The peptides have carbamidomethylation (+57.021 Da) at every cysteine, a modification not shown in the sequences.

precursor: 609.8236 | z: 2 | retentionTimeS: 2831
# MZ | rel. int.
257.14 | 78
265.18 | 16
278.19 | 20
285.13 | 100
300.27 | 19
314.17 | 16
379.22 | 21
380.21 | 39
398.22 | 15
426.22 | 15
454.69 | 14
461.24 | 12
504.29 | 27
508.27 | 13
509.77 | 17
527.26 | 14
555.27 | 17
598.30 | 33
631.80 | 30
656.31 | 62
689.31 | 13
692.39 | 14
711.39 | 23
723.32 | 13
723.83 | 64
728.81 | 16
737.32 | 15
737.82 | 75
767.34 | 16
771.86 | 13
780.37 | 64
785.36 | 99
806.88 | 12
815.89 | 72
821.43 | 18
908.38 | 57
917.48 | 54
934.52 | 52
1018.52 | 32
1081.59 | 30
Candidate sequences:
- HFLEAIENNK[Label:2H(4)], probability 0.99
Elemental formula: C54H79[2H]4N15O17
Monoisotopic mass: 1217.6342 Da
Explained intensity: 41%
Backbone bonds with an ion: 8 of 9
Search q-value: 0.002
Protein match: Zinc finger CCCH domain-containing protein 15 (ZC3H15, Q8WU90)
Species: Homo sapiens
Explained peaks: 257.14 a2 | 265.18 y2 | 285.13 b2 | 314.17 internal-LEA | 379.22 y3 | 380.21 b3-18 | 398.22 b3 | 461.24 internal-FLEA | 508.27 y4 | 527.26 b4 | 598.30 b5 | 692.39 y6 | 711.39 b6 | 821.43 y7 | 917.48 y8-17 | 934.52 y8 | 1081.59 y9

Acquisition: The sample is from Homo sapiens. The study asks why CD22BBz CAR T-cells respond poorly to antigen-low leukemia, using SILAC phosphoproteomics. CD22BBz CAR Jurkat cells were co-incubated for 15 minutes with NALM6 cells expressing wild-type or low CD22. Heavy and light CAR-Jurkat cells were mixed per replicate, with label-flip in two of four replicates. Sample conditions: strain: Jurkat (CD22BBz CAR clone) co-incubated with NALM6; material: cells; time: 15 min co-incubation; extract: phosphopeptides (TiO2 and Fe-NTA enrichment); fraction: high pH fraction 5. The proteins had been digested by trypsin. Setup: Q Exactive HF-X, HCD.